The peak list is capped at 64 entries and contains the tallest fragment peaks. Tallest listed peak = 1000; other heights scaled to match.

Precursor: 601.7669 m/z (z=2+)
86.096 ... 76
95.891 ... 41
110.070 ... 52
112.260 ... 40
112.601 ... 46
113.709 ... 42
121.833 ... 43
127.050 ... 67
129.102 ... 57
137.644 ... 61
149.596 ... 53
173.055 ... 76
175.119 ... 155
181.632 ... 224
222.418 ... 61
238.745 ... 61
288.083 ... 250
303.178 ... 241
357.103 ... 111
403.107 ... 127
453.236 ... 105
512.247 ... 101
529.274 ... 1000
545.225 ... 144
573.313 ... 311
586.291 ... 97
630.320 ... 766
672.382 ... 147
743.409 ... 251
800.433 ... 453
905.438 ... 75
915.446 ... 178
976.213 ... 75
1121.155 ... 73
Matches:
1. N[Deamidated]GDDGLTPEQR: 98%
Elemental formula: C47H75N15O22
Calculated mass: 1201.5211 Da
Mass error: -1.5 ppm
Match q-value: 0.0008
Observed mass: 1201.519 Da
Order taken from the database: N1-G2, P8-E9
Peak identities: 529.274 y_4; 630.320 y_5; 800.433 y_7; 743.409 y_6; 288.083 b_3; 303.178 y_2; 915.446 y_8; 175.119 y_1; 403.107 b_4; 512.247 y_4-NH3; 86.096 Imm-L/I; 173.055 b_2

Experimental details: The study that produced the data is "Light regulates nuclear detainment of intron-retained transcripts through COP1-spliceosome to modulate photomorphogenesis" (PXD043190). Taxonomy: Arabidopsis thaliana. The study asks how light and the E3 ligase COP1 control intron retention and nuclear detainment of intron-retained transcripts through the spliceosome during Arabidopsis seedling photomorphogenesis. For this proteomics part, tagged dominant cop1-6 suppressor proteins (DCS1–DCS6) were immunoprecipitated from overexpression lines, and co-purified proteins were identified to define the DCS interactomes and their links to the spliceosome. Experimental condition: genotype: DCS1 overexpression (YFP tag); treatment: immunoprecipitation bait DCS1 (YFP tag). The protease used was trypsin. Setup: Orbitrap Fusion, HCD.